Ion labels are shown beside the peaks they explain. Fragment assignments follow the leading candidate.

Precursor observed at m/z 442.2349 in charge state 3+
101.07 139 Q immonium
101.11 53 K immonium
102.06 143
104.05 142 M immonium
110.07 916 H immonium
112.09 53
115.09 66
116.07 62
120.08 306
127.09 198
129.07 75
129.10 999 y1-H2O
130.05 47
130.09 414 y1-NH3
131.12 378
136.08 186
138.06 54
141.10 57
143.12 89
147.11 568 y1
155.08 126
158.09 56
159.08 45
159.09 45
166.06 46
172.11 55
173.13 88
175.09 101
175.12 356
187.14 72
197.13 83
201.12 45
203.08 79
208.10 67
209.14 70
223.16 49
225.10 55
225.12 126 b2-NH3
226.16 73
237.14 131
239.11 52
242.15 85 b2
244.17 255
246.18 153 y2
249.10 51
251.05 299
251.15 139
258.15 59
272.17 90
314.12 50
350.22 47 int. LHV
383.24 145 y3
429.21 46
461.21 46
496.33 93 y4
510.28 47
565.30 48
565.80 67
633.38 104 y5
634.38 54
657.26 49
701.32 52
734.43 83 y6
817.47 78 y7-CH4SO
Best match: LQAMM[Oxidation]THLHVK (0.50) / LQAM[Oxidation]MTHLHVK (0.45)
Localization is not certain.
Protein: Forkhead box protein P1 (FOXP1, Q9H334) | Location: 362-372 | Precursor neutral mass: 1323.683 Da

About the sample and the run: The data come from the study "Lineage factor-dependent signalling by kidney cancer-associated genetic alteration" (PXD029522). Source organism: Homo sapiens. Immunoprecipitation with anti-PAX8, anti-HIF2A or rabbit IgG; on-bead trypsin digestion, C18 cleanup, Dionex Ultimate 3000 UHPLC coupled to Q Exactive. The proteins underwent trypsin digestion. Mass spectrometer: Q Exactive. Fragmentation method: HCD.